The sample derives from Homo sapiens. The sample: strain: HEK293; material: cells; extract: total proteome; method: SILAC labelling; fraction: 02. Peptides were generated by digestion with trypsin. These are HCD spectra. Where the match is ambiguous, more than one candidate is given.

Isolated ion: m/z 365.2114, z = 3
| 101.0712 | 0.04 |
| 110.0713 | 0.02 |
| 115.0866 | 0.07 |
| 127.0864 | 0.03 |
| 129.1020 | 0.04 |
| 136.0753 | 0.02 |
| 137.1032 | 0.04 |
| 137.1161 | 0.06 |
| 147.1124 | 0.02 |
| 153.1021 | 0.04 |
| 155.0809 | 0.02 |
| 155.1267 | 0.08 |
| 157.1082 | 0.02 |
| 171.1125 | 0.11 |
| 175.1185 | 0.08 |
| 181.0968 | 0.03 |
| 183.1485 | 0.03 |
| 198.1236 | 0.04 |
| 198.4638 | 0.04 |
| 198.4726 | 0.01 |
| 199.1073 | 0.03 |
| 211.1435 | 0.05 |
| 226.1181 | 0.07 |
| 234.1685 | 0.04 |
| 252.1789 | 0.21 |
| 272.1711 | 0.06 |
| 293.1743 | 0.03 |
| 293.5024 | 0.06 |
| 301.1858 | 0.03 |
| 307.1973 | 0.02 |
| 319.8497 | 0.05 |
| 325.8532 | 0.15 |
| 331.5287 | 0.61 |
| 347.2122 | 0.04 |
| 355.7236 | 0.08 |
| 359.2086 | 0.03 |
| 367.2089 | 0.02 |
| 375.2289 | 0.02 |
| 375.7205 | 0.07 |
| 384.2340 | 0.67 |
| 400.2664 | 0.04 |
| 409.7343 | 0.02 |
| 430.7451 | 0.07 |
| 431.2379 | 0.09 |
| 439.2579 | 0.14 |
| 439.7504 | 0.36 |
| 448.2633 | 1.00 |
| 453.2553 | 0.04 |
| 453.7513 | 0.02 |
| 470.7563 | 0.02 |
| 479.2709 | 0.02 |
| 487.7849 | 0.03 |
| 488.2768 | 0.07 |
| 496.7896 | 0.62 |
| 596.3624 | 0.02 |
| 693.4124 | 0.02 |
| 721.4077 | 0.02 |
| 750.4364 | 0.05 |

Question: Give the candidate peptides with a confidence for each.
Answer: TPQGPGRKPR [99%]

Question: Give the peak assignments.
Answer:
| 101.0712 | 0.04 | imm Q
| 110.0713 | 0.02 | ?
| 115.0866 | 0.07 | ?
| 127.0864 | 0.03 | internal GP-CO
| 129.1020 | 0.04 | ?
| 136.0753 | 0.02 | ?
| 137.1032 | 0.04 | ?
| 137.1161 | 0.06 | ?
| 147.1124 | 0.02 | ?
| 153.1021 | 0.04 | ?
| 155.0809 | 0.02 | internal GP
| 155.1267 | 0.08 | ?
| 157.1082 | 0.02 | y1-H2O
| 171.1125 | 0.11 | a2
| 175.1185 | 0.08 | y1
| 181.0968 | 0.03 | b2-H2O
| 183.1485 | 0.03 | ?
| 198.1236 | 0.04 | internal PQ-CO
| 198.4638 | 0.04 | ?
| 198.4726 | 0.01 | ?
| 199.1073 | 0.03 | b2
| 211.1435 | 0.05 | ?
| 226.1181 | 0.07 | internal PQ
| 234.1685 | 0.04 | ?
| 252.1789 | 0.21 | ?
| 272.1711 | 0.06 | y2
| 293.1743 | 0.03 | ?
| 293.5024 | 0.06 | ?
| 301.1858 | 0.03 | ?
| 307.1973 | 0.02 | y5^2
| 319.8497 | 0.05 | ?
| 325.8532 | 0.15 | ?
| 331.5287 | 0.61 | y9^3
| 347.2122 | 0.04 | y6-NH3^2
| 355.7236 | 0.08 | y6^2
| 359.2086 | 0.03 | prec-H2O^3
| 367.2089 | 0.02 | ?
| 375.2289 | 0.02 | ?
| 375.7205 | 0.07 | y7-NH3^2
| 384.2340 | 0.67 | y7^2
| 400.2664 | 0.04 | y3
| 409.7343 | 0.02 | ?
| 430.7451 | 0.07 | ?
| 431.2379 | 0.09 | ?
| 439.2579 | 0.14 | ?
| 439.7504 | 0.36 | y8-NH3^2
| 448.2633 | 1.00 | y8^2
| 453.2553 | 0.04 | ?
| 453.7513 | 0.02 | ?
| 470.7563 | 0.02 | ?
| 479.2709 | 0.02 | ?
| 487.7849 | 0.03 | ?
| 488.2768 | 0.07 | y9-NH3^2
| 496.7896 | 0.62 | y9^2
| 596.3624 | 0.02 | y5-NH3
| 693.4124 | 0.02 | y6-NH3
| 721.4077 | 0.02 | ?
| 750.4364 | 0.05 | y7-NH3